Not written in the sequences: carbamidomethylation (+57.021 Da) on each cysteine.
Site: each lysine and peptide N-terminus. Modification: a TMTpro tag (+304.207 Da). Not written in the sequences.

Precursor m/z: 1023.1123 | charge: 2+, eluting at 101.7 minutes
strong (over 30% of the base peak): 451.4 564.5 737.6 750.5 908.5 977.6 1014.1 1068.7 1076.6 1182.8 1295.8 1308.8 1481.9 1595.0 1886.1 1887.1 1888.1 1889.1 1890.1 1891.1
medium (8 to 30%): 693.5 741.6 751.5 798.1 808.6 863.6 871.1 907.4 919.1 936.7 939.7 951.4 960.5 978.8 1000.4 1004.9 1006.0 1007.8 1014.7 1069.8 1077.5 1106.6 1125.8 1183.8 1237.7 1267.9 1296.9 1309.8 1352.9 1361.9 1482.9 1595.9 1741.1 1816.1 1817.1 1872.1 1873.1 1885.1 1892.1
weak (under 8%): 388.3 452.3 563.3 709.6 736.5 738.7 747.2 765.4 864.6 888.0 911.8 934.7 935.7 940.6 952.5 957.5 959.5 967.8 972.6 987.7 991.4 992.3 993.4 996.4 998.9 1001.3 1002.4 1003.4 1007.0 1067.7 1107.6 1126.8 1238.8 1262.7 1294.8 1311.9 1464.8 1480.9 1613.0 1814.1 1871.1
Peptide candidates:
  KAMENIGELK: 0.99
Chemical formula: C72[13C]21H160N16[15N]6O25S | Mass error: -3.5 ppm | Share of listed intensity explained: 50% | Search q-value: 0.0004 | Organism: Homo sapiens | Stretches of unproven order: none
Fragment annotation: 451.4 y1 | 452.3 y1 13C | 564.5 y2 | 693.5 y3 | 709.6 a1 | 737.6 b1 | 738.7 b1 13C | 741.6 b8²⁺ | 750.5 y4 | 751.5 y4 13C | 798.1 b9²⁺ | 808.6 b2 | 863.6 y5 | 864.6 y5 13C | 911.8 a3 | 939.7 b3 | 940.6 b3 13C | 960.5 y6-NH3 | 977.6 y6 | 978.8 y6 13C | 1014.1 precursor-H2O²⁺ | 1068.7 b4 | 1069.8 b4 13C | 1106.6 y7 | 1107.6 y7 13C | 1182.8 b5 | 1183.8 b5 13C | 1237.7 y8 | 1238.8 y8 13C | 1267.9 a6 | 1295.8 b6 | 1296.9 b6 13C | 1308.8 y9 | 1309.8 y9 13C | 1352.9 b7 | 1464.8 b8-NH3 | 1481.9 b8 | 1482.9 b8 13C | 1595.0 b9 | 1595.9 b9 13C

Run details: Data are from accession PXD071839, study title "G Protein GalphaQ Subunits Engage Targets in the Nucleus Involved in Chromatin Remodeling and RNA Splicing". Sample species: Homo sapiens. Digestion: trypsin. The instrument in this experiment was Orbitrap Fusion; ions were fragmented by CID. Fragment tolerance: 0.5 m/z.